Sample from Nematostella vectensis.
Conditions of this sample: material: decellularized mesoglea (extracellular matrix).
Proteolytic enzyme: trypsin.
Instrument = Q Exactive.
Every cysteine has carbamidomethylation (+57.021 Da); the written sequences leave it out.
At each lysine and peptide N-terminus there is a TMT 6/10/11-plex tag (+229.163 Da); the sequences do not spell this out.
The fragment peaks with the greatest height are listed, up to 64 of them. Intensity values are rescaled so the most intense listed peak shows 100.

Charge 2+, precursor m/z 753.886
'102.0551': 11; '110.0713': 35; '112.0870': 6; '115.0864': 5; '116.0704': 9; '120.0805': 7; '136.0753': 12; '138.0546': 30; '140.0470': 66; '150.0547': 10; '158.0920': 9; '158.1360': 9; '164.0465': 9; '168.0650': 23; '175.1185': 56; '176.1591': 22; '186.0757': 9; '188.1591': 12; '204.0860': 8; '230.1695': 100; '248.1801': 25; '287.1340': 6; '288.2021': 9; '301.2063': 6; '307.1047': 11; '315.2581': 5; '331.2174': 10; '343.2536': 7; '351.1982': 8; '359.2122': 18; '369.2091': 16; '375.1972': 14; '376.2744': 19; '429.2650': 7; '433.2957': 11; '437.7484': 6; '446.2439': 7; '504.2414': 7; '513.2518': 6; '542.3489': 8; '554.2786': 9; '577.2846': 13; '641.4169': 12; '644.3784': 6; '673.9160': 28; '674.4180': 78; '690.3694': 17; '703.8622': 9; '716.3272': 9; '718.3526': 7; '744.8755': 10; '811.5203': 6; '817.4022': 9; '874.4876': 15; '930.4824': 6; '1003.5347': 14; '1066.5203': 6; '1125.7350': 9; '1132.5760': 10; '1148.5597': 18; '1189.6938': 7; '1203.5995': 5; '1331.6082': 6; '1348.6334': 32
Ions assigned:
- y1 +R, 175.1185
- y3 +AE, 375.1972
- y4 +E, 504.2414
- y7 +ALQ(deam), 817.4022
- y8 +I, 930.4824
- y10 +SM, 1148.5597
- b1 +E, 359.2122
- b2 +S, 446.2439
- b3 +M, 577.2846
- b4 +I, 690.3694
- b6 +AL, 874.4876
- b7 +Q(deam), 1003.5347
- b8 +E, 1132.5760
- b9 +A, 1203.5995
- y1-NH3, 158.0920
- y2-NH3, 287.1340
- a1, 331.2174
- prec-H2O²⁺, 744.8755
- imm. E, 102.0551
- imm. R-NH3, 112.0870
- intact tag, 230.1695
Best hit: ESMIALQ(deam)EAER (99%)
Monoisotopic mass: 1505.7598 Da; Bonds covered: 9 of 10; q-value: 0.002; From protein: Laminin subunit beta-1 (NEMVEDRAFT_v1g187372, A7S9X8); Position in protein: 1654-1664